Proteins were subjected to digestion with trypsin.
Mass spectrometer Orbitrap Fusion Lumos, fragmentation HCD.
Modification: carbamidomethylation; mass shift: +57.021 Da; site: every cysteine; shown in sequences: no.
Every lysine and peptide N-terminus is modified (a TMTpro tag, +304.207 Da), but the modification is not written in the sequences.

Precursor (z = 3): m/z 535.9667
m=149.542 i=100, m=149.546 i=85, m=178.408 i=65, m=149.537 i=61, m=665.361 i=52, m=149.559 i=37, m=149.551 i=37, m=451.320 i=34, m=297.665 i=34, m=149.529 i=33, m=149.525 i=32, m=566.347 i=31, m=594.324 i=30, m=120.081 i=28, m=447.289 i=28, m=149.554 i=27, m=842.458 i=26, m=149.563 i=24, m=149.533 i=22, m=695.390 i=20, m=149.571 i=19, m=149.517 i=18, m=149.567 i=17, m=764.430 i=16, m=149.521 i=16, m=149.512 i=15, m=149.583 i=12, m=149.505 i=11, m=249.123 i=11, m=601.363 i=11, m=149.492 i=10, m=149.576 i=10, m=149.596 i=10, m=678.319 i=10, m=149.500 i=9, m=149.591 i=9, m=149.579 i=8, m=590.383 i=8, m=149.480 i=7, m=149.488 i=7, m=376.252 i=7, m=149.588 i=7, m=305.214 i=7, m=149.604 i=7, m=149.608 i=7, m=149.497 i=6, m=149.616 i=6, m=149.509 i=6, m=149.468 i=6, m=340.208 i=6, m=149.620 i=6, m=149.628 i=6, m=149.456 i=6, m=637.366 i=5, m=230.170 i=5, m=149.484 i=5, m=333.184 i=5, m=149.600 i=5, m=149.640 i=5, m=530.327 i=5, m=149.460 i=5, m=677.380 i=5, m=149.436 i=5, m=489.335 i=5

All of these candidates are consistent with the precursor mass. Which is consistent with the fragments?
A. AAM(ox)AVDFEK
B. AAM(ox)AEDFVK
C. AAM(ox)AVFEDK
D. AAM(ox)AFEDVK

Pick C, AAM(ox)AVFEDK. Matching the b and y ions to the spectrum gives 7 for A, 5 for B, 9 for C and 5 for D.

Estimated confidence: 0.99
Fragment annotation:
120.081: F immonium
305.214: cleaved tag
376.252: b(1)
447.289: b(2)
451.320: y(1)
530.327: b(3)-CH4SO
566.347: y(2)
594.324: b(3)
601.363: b(4)-CH4SO
637.366: a(4)
665.361: b(4)
677.380: y(3)-H2O
695.390: y(3)
764.430: b(5)
842.458: y(4)